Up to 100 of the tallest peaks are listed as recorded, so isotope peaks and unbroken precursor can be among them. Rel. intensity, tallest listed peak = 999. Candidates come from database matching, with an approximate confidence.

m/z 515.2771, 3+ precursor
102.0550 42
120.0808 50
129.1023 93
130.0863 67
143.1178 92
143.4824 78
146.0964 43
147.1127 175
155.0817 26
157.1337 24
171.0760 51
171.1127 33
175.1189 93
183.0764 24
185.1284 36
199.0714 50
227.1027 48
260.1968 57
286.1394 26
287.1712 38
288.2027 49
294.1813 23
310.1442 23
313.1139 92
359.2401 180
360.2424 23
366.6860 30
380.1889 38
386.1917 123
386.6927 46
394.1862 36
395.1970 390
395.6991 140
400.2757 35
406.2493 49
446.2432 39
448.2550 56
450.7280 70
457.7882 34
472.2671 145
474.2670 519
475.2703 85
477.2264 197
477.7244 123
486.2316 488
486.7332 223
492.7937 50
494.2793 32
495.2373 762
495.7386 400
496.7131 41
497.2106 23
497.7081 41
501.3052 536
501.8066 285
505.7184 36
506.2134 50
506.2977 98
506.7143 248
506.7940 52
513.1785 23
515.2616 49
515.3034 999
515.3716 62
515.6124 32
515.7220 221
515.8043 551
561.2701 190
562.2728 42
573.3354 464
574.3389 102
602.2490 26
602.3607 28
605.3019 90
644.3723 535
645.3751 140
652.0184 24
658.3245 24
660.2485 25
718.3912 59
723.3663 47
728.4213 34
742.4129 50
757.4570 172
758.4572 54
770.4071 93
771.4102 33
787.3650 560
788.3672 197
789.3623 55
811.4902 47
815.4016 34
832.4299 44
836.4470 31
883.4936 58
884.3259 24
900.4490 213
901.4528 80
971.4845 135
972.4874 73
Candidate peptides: {"K[Carbamidomethyl]LM[Oxidation]DPELAVDALR": "unlikely, 25%", "KLM[Oxidation]D[Carbamidomethyl]PELAVDALR": "unlikely, 20%"}
Neutral mass: 1542.809 Da
Peak labels for the first candidate:
175.1189: y1
288.2027: y2
359.2401: y3
474.2670: y4
573.3354: y5
287.1712: y5(2+)
644.3723: y6
757.4570: y7
446.2432: b3
561.2701: b4
658.3245: b5
787.3650: b6
394.1862: b6(2+)
900.4490: b7
450.7280: b7(2+)
971.4845: b8
723.3663: b6-CH4SO
836.4470: b7-CH4SO
286.1394: internal-AVD
102.0550: imm. E
360.2424: y3 13C
475.2703: y4 13C
562.2728: b4 13C
574.3389: y5 13C
645.3751: y6 13C
758.4572: y7 13C
788.3672: b6 13C
901.4528: b7 13C
972.4874: b8 13C

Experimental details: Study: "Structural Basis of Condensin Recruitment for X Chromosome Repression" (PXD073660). This sample is of Caenorhabditis elegans origin. Sample details: treatment: BS3 cross-linking; dose: 0.5 mM BS3; extract: in-gel trypsin digest of cross-linked bands. Proteins were digested with trypsin. Tandem mass spectra were obtained on Orbitrap Ascend.